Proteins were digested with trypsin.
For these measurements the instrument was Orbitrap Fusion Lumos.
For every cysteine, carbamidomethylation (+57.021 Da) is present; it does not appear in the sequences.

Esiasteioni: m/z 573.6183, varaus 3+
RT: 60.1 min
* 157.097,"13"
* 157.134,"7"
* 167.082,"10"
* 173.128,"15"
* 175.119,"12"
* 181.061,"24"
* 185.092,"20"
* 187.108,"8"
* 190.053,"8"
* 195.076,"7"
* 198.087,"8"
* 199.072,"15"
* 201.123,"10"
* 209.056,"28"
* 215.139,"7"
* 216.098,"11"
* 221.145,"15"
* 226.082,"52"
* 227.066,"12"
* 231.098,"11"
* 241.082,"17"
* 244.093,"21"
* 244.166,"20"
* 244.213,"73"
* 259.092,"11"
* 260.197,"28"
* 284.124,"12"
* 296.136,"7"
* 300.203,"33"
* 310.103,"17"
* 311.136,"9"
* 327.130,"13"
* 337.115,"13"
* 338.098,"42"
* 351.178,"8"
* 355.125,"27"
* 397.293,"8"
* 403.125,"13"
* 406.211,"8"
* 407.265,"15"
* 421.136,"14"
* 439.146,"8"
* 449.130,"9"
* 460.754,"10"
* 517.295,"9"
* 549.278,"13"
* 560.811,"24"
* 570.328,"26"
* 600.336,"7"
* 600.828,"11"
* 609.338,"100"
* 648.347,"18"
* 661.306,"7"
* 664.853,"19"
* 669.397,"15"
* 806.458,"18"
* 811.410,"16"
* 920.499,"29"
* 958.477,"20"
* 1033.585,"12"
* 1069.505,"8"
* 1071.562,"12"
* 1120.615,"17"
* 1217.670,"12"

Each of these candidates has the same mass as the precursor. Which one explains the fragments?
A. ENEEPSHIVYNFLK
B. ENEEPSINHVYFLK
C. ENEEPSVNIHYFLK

Answer: B
Matched b and y fragment ions: 9 for A, 14 for B and 10 for C.

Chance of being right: 0.99
Peak identities: 157.097 (int(PS-CO)), 167.082 (int(PS-H2O)), 173.128 (int(SI-CO)), 185.092 (int(PS)), 201.123 (int(SI)), 216.098 (a2), 226.082 (b2-H2O), 227.066 (b2-NH3), 231.098 (int(EE-CO)), 241.082 (int(EE-H2O)), 244.093 (b2), 259.092 (int(EE)), 260.197 (y2), 351.178 (int(NHV)), 355.125 (b3-H2O), 407.265 (y3), 460.754 (y7++), 517.295 (y8++), 549.278 (int(PSINH)), 560.811 (y9++), 570.328 (y4), 600.336 (y10-H2O++), 600.828 (y10-NH3++), 609.338 (y10++), 648.347 (int(PSINHV)), 664.853 (y11-H2O++), 669.397 (y5), 806.458 (y6), 920.499 (y7), 1033.585 (y8), 1120.615 (y9), 1217.670 (y10)